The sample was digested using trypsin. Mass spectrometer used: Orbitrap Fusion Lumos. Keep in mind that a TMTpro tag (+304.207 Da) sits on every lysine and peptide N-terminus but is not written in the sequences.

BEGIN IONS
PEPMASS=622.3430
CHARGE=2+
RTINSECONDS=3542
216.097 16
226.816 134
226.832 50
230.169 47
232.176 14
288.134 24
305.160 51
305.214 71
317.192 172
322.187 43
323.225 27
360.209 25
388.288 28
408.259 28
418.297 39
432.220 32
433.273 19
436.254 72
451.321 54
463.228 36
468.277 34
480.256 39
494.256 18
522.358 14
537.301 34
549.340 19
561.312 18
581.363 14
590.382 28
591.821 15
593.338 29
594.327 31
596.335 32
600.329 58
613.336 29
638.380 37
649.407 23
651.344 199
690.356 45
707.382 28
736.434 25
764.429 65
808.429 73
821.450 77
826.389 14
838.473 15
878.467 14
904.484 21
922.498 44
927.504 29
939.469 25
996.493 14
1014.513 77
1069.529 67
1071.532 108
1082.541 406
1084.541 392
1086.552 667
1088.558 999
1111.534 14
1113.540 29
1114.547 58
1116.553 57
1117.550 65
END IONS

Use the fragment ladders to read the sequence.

The precursor m/z of 622.3430 at charge 2+ translates to a neutral mass of 1242.671 Da.

Series: y; read from: C-terminus; start: water plus a proton (19.018):
y2 322.187: +303.169 = tentatively F + R, order unknown
y4 480.256: +158.069 = tentatively A + S, or G + T, order unknown
y5 593.338: +113.082 = L/I
y6 707.382: +114.044 = N
y7 808.429: +101.047 = T
Intact peptide (MH+) less the final y ion: 435.25 = M with the terminal +304.21

b series, reading in from the N-terminus, initial value a proton (1.007):
b1 436.254: +435.247 = M with the terminal +304.21
b2 537.301: +101.047 = T
b3 651.344: +114.043 = N
b4 764.429: +113.085 = L/I
b5 821.450: +57.021 = G
b6 922.498: +101.048 = T
Taking water and the last b ion from MH+ leaves 303.17 = tentatively F + R, order unknown

That gives MTNLGT<303.169>; these steps do not settle the rest. I and L are not distinguished.

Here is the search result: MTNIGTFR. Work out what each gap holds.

303.169 = FR (calculated 303.170)
Total: 1242.672 Da calculated, 1242.671 Da from the precursor.

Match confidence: firm, 99%
Matched peaks:
mz,ion
305.16,y2-NH3
305.21,cleaved tag
322.19,y2
408.26,a1
436.25,b1
463.23,y4-NH3
480.26,y4
537.30,b2
593.34,y5
613.34,parent-H2O²⁺
651.34,b3
690.36,y6-NH3
707.38,y6
736.43,a4
764.43,b4
808.43,y7
821.45,b5
904.48,b6-H2O
922.50,b6